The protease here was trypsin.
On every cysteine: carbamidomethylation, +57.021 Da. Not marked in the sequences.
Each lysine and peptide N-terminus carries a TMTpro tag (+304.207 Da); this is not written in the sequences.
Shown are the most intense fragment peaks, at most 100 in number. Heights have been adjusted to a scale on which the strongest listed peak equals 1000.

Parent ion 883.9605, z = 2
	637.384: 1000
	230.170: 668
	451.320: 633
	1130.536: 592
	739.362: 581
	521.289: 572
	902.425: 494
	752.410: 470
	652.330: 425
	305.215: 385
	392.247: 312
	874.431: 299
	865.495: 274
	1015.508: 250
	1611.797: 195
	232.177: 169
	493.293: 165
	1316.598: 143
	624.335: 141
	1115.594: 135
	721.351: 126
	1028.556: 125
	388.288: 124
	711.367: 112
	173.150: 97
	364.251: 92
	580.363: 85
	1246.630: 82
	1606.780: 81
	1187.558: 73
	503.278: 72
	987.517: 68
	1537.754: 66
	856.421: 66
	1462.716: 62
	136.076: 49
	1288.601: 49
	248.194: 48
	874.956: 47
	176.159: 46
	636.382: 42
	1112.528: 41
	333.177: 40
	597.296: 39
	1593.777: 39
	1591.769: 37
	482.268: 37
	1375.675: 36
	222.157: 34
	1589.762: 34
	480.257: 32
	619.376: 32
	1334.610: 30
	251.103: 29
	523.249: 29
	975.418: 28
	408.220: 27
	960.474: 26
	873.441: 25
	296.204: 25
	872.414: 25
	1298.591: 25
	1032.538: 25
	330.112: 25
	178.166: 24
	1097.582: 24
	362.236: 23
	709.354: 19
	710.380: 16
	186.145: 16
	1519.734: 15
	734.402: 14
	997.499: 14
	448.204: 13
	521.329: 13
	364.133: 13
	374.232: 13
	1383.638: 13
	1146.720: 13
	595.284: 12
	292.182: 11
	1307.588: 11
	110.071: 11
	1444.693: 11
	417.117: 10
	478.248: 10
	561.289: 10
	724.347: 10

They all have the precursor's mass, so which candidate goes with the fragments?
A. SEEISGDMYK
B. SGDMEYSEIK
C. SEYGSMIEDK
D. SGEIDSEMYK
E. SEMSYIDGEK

E = SEMSYIDGEK.

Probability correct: 99%
Labelled peaks: 451.320 = y1, 580.363 = y2, 637.384 = y3, 752.410 = y4, 865.495 = y5, 1028.556 = y6, 1115.594 = y7, 1246.630 = y8, 1375.675 = y9, 392.247 = b1, 521.289 = b2, 652.330 = b3, 739.362 = b4, 902.425 = b5, 1015.508 = b6, 1130.536 = b7, 1187.558 = b8, 1316.598 = b9, 619.376 = y3-H2O, 734.402 = y4-H2O, 1097.582 = y7-H2O, 503.278 = b2-H2O, 721.351 = b4-H2O, 997.499 = b6-H2O, 1112.528 = b7-H2O, 1298.591 = b9-H2O, 364.251 = a1, 493.293 = a2, 624.335 = a3, 711.367 = a4, 874.431 = a5, 987.517 = a6, 1288.601 = a9, 874.956 = p-H2O(2+), 251.103 = int SY, 136.076 = imm. Y, 305.215 = whole tag